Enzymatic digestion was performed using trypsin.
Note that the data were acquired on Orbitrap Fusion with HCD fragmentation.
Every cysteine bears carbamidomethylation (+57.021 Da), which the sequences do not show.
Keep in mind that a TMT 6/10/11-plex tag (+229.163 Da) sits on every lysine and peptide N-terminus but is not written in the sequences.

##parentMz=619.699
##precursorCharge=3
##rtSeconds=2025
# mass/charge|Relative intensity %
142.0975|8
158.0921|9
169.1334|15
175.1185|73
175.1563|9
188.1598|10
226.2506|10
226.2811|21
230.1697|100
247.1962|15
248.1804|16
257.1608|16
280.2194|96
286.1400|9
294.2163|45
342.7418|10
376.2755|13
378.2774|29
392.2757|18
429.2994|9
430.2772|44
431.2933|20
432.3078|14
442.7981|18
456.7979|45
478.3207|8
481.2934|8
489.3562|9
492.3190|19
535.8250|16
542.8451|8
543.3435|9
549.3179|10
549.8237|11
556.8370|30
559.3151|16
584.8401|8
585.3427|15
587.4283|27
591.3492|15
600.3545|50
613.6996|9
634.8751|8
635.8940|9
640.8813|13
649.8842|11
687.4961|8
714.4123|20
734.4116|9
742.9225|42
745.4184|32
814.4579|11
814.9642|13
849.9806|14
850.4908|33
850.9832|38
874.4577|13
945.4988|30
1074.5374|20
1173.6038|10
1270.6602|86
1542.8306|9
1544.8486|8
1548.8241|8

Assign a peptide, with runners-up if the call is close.
KPVEAESVEGVVR
Reliability: 99%

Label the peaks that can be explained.
230.1697 [cleaved tag] | 1270.6602 [y12] | 175.1185 [y1] | 600.3545 [b7(2+)] | 294.2163 [b1(2+)] | 456.7979 [b4(2+)] | 430.2772 [y4] | 742.9225 [b10(2+)] | 745.4184 [y7] | 945.4988 [y9] | 556.8370 [b6(2+)] | 587.4283 [b1] | 1074.5374 [y10] | 714.4123 [b9(2+)] | 492.3190 [b5(2+)] | 392.2757 [b3(2+)] | 559.3151 [y5] | 257.1608 [y2-17] | 591.3492 [b7-18(2+)] | 874.4577 [y8] | 640.8813 [b8-18(2+)] | 649.8842 [b8(2+)] | 342.7418 [b2(2+)] | 1173.6038 [y11] | 734.4116 [b10-17(2+)] | 613.6996 [p-18(3+)] | 158.0921 [y1-17] | 286.1400 [internal VEG]

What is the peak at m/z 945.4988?
m/z 945.4988, ion y9, the last 9 residues (AESVEGVVR), charge 1+.